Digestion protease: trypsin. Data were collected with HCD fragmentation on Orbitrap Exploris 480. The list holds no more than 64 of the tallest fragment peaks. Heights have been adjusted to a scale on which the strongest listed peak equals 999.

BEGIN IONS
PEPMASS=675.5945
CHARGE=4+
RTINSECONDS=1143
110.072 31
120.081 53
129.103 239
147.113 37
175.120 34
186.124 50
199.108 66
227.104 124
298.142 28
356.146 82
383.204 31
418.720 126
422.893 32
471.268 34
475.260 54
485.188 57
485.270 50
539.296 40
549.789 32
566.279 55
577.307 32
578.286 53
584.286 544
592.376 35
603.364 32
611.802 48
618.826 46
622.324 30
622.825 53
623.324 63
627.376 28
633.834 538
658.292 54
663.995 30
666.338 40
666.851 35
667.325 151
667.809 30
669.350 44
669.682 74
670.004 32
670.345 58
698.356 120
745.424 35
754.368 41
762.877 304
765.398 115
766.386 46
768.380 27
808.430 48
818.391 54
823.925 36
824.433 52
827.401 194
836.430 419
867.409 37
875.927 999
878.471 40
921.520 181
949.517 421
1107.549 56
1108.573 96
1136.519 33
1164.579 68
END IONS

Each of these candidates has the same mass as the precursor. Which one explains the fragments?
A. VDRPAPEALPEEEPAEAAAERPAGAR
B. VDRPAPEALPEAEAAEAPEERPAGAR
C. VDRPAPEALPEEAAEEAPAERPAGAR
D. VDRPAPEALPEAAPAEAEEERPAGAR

Final answer: A, VDRPAPEALPEEEPAEAAAERPAGAR. Number of matched b and y ions: 19 for A, 14 for B, 15 for C and 14 for D.

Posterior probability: 99%
Fragment assignments: y1 at 175.120, int(PE-CO) at 199.108, int(PE) at 227.104, int(APE) at 298.142, int(PEE) at 356.146, b7++ at 383.204, b8++ at 418.720, y13+++ at 422.893, y5 at 471.268, b9++ at 475.260, int(PEEE) at 485.188, y10++ at 485.270, b5 at 539.296, y11++ at 549.789, y17+++ at 584.286, y6 at 627.376, y13++ at 633.834, y14++ at 698.356, y15-NH3++ at 754.368, y15++ at 762.877, b7 at 765.398, y16-H2O++ at 818.391, y16++ at 827.401, b8 at 836.430, y17-NH3++ at 867.409, y17++ at 875.927, a9 at 921.520, b9 at 949.517, y22-H2O++ at 1107.549